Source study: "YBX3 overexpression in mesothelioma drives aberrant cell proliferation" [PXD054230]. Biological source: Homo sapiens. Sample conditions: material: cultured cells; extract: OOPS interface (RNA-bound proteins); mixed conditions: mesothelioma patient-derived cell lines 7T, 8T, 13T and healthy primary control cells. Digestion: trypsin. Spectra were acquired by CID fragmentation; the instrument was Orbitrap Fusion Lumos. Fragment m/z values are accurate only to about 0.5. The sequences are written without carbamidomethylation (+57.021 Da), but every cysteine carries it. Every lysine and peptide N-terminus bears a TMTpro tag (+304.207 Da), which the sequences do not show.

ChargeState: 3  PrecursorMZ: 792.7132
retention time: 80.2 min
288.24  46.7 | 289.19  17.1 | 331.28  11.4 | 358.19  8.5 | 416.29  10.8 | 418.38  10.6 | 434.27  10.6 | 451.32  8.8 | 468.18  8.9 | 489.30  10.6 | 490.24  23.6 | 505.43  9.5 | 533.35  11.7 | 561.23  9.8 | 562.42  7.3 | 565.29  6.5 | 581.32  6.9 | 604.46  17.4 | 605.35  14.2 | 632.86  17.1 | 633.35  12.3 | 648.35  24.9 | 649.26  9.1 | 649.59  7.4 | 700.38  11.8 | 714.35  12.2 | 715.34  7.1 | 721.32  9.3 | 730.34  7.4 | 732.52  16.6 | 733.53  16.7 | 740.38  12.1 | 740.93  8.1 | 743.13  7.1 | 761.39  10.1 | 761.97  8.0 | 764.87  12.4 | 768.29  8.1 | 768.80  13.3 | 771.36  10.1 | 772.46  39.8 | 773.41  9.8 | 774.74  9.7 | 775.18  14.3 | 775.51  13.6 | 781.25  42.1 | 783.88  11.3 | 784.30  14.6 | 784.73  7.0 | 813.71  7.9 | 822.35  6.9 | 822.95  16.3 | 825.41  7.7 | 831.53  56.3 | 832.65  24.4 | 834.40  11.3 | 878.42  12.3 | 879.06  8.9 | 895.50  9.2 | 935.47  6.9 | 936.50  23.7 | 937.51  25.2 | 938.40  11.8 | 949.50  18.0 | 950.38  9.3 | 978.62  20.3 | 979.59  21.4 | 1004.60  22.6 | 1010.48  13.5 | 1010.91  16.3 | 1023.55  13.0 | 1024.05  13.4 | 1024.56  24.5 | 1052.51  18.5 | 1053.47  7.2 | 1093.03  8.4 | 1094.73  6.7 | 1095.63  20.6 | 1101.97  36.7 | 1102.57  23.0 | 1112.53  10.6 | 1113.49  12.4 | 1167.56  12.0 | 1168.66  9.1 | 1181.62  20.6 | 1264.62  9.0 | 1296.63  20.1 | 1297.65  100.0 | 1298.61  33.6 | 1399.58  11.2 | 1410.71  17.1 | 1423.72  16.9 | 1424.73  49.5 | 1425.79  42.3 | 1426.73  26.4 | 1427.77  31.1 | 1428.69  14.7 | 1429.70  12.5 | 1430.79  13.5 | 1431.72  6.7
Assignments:
y3 331.28
b1 434.27
y5 489.30
b2 505.43
y6 604.46
b9++ 632.86
b10++ or b4-H2O 714.35
b4 732.52
y7 733.53
b12++ 822.35
b5 831.53
b5 iso1 832.65
y8 834.40
b14-H2O++ 935.47
y17++ 936.50
y9 949.50
y9 iso1 950.38
b6 978.62
b16++ 1023.55
b18++ 1101.97
y10 1112.53
b9 1264.62
b10 1427.77
b10 iso1 1428.69
Top hit: EALNVFGNDYDTEDGTGVR
Match confidence: 0.99
Mods: only the fixed ones
Matched intensity: 25%
Bond coverage: 13 of 18
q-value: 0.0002
Source protein: UDP-glucose 4-epimerase (GALE, Q14376)
Protein positions: 221-239
Protein's organism: Homo sapiens
Measured neutral mass: 2375.118 Da
Order not fixed by the main ion series: L3-N4, G7-D9, G15-T16, G17-V18